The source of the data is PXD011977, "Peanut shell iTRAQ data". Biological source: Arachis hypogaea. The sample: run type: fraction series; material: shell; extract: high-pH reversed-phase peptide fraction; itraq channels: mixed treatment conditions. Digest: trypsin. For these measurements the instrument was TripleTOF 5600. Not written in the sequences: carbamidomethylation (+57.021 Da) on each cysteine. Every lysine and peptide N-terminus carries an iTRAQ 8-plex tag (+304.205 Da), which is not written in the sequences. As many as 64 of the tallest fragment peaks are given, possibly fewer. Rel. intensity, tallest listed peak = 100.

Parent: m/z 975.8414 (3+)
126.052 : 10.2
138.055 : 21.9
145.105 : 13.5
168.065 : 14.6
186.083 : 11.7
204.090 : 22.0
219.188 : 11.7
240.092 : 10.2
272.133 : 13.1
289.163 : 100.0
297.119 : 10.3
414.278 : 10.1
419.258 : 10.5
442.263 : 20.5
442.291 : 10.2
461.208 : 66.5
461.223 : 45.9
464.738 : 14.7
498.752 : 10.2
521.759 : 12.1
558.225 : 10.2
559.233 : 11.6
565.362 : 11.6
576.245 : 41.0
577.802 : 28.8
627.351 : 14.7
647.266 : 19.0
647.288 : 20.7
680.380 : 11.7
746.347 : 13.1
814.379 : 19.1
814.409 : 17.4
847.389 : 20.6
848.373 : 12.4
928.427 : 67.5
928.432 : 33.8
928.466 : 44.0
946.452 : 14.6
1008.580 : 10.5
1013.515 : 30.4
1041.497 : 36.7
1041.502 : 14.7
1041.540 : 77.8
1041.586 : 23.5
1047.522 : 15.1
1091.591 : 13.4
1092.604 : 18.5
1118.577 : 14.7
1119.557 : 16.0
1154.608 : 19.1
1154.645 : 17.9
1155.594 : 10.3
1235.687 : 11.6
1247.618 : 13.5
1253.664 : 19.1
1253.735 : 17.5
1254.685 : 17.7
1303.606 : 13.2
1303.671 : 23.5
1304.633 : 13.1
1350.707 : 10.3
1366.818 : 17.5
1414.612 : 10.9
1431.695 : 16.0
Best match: HADADNILVIQQGQATVTVAN(deam)GN(deam)NR
Match confidence: confident, 98%
Modified residues: deamidation on N21 and deamidation on N23; Elemental formula: C115[13C]7H201N38[15N]O44; Calculated mass: 2924.4895 Da; Precursor mass error: +4.4 ppm; Backbone bonds with an ion: 16 of 24; Order not shown by the fragments: A2-D5, I10-Q11, G13-A15, G22-N23, N24-R25
Assignments:
* 289.163 = y2
* 1041.540 = b7
* 461.208 = y4
* 576.245 = y5
* 928.432 = b6
* 577.802 = b8^2
* 847.389 = y8
* 442.263 = b1
* 1154.608 = b8
* 1253.664 = b9
* 647.266 = y6
* 814.409 = b5
* 1431.695 = y14
* 1047.522 = y10
* 627.351 = b9^2
* 946.452 = y9
* 1303.606 = y13
* 272.133 = y2-NH3
* 746.347 = y7
* 1235.687 = b9-H2O
* 414.278 = a1